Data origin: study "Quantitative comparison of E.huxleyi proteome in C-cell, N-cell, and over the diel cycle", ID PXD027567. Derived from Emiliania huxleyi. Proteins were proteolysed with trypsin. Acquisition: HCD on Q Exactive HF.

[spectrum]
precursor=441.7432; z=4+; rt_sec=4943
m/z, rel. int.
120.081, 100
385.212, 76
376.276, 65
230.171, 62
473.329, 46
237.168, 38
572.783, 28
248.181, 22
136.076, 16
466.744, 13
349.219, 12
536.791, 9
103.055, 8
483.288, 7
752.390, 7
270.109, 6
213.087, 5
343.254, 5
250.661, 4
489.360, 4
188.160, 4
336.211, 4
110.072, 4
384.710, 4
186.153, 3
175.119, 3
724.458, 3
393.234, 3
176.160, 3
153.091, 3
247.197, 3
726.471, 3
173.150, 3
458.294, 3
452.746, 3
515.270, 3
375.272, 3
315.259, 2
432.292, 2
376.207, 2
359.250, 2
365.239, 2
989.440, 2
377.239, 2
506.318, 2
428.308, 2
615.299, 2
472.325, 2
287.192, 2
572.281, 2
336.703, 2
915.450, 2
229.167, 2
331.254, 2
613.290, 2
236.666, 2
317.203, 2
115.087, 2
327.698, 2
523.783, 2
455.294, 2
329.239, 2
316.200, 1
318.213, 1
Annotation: 120.081 [Imm-F], 136.076 [Imm-Y], 213.087 [internal-PD], 230.171 [cleaved tag], 237.168 [y2^2+], 250.661 [b3^2+], 270.109 [internal-PGD], 287.192 [b1], 327.698 [b5^2+], 359.250 [y1-NH3], 376.207 [b6-H2O^2+], 376.276 [y1], 385.212 [b6^2+], 466.744 [b7^2+], 473.329 [y2], 483.288 [b3-NH3], 515.270 [b8^2+], 572.783 [b9^2+], 752.390 [b6-NH3], 915.450 [b7-NH3]
Rank 1: (tmt)-GGRPGDYPDFPK(tmt) (high, 99%)
Mods: a TMT 6/10/11-plex tag on the N-terminus and a TMT 6/10/11-plex tag on K12 | Formula: C75[13C]8H124N18[15N]2O22 | Matched intensity: 76% | Bonds covered: 9 of 11 | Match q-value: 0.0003